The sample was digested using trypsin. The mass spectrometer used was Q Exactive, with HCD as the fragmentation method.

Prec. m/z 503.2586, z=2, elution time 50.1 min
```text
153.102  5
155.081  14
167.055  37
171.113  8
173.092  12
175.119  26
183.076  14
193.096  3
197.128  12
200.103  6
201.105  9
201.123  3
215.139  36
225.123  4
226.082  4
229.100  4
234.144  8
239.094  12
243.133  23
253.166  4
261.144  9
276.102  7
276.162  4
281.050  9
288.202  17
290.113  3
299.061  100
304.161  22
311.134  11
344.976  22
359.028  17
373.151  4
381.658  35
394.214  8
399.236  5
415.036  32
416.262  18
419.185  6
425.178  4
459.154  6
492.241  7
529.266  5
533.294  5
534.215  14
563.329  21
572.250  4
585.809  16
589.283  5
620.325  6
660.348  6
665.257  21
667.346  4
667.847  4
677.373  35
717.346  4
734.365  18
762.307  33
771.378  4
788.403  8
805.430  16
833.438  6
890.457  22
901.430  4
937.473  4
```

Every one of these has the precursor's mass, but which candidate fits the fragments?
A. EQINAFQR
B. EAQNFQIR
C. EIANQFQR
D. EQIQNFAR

B, which is EAQNFQIR.

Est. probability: 99%
Interpreted peaks: 677.37 is y(5), 175.12 is y(1), 563.33 is y(4), 416.26 is y(3), 288.20 is y(2), 805.43 is y(6), 183.08 is b(2)-H2O, 173.09 is a(2), 311.13 is b(3)-H2O, 788.40 is y(6)-NH3, 660.35 is y(5)-NH3, 399.24 is y(3)-NH3, 425.18 is b(4)-H2O, 572.25 is b(5)-H2O